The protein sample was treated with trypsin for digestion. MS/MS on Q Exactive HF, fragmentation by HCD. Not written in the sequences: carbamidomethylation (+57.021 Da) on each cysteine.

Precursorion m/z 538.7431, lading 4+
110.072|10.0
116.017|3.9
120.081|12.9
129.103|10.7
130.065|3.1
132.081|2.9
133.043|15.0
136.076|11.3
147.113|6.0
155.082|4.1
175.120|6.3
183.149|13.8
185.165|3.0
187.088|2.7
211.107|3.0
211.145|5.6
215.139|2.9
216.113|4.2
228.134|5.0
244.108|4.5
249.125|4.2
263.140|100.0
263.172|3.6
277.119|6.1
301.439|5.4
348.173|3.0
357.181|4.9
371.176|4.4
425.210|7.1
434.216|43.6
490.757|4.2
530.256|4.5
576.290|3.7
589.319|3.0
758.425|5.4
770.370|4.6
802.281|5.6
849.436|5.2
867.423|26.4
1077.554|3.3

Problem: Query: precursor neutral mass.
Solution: Mass (neutral) 2150.943 Da, computed as (m/z − 1.00728) × 4.

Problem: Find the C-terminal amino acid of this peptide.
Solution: Arginine, written R.

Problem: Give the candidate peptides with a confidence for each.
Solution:
1. GWGPDCELCPLPGHTHYR	high

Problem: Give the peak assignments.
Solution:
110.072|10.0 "immonium H"
116.017|3.9 "?"
120.081|12.9 "?"
129.103|10.7 "?"
130.065|3.1 "?"
132.081|2.9 "?"
133.043|15.0 "immonium C(cam)"
136.076|11.3 "immonium Y"
147.113|6.0 "?"
155.082|4.1 "?"
175.120|6.3 "y1"
183.149|13.8 "?"
185.165|3.0 "?"
187.088|2.7 "?"
211.107|3.0 "?"
211.145|5.6 "?"
215.139|2.9 "?"
216.113|4.2 "a2"
228.134|5.0 "?"
244.108|4.5 "b2"
249.125|4.2 "?"
263.140|100.0 "?"
263.172|3.6 "?"
277.119|6.1 "?"
301.439|5.4 "?"
348.173|3.0 "y5-H2O^2+"
357.181|4.9 "y5^2+"
371.176|4.4 "internal LCP"
425.210|7.1 "y7-H2O^2+"
434.216|43.6 "y7^2+"
490.757|4.2 "y8^2+"
530.256|4.5 "?"
576.290|3.7 "y4"
589.319|3.0 "?"
758.425|5.4 "?"
770.370|4.6 "y6"
802.281|5.6 "b7"
849.436|5.2 "?"
867.423|26.4 "y7"
1077.554|3.3 "y9"